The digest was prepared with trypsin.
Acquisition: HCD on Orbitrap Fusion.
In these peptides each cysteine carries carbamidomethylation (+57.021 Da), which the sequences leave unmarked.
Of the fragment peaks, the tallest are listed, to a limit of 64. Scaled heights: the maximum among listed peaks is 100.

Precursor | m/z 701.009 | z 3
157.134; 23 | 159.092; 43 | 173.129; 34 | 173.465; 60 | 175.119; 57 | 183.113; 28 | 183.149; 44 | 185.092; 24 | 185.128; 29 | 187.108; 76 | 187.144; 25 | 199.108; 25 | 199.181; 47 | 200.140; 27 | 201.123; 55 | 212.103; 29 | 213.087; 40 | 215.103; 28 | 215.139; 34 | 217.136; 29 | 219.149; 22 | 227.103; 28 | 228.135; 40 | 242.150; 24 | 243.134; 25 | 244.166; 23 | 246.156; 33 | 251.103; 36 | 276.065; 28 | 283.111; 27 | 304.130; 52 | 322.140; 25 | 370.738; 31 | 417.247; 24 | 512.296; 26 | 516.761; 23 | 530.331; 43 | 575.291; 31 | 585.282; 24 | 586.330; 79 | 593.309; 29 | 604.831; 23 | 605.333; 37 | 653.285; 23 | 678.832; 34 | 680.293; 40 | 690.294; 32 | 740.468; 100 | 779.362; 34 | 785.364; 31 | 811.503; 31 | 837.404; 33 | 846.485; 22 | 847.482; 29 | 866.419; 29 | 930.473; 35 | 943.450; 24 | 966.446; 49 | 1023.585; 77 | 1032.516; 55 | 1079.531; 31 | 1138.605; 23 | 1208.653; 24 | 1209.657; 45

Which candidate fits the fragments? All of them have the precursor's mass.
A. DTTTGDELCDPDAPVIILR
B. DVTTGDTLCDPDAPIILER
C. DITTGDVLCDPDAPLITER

It is B, DVTTGDTLCDPDAPIILER. Counting the matched b and y ions gives 1 for A, 11 for B and 1 for C.

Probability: 0.99
Interpreted peaks: y1 (175.119), a2 (187.108), b2 (215.103), y6^2 (370.738), y3 (417.247), y9^2 (512.296), y4 (530.331), b7 (690.294), y6 (740.468), b8-H2O (785.364), y7 (811.503), y9 (1023.585), y10 (1138.605)